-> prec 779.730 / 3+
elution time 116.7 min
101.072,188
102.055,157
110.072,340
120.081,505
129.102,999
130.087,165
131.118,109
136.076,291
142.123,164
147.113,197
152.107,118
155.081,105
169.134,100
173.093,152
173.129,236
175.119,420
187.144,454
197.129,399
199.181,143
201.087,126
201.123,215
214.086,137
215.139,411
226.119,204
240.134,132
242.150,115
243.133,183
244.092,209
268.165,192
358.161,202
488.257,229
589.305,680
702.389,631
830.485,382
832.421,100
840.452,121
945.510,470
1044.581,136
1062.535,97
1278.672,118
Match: LTAENEKLC[Carbamidomethyl]SFVDKLTAQNR, probability 90%
Modified residues: carbamidomethylation on C9; Bond coverage: 10 of 19; Protein match: Serine/threonine-protein kinase MRCK beta (CDC42BPB, Q9Y5S2); Taxon: Homo sapiens; Measured neutral mass: 2336.168 Da; Order not fixed by the main ion series: L1-T2, A3-E6, K7-C9, S10-F11, A17-N19
Assigned peaks: [(101.072, "Imm-Q"), (102.055, "Imm-E"), (120.081, "Imm-F"), (155.081, "internal-TA-H2O"), (173.093, "internal-TA"), (175.119, "y1"), (187.144, "a2"), (197.129, "b2-H2O"), (201.087, "internal-AE"), (215.139, "b2"), (244.092, "internal-EN"), (268.165, "b3-H2O"), (488.257, "y4"), (589.305, "y5"), (702.389, "y6"), (830.485, "y7"), (840.452, "y14²⁺"), (945.510, "y8"), (1044.581, "y9"), (1278.672, "y11")]

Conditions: Sample from Homo sapiens. Sample conditions: strain: primary human umbilical vein endothelial cells (HUVEC); material: cells; extract: nuclear protein fraction; treatment: untreated control; method: Q Exactive, data-dependent label-free. The proteins underwent trypsin digestion. Which fragmentation method? HCD.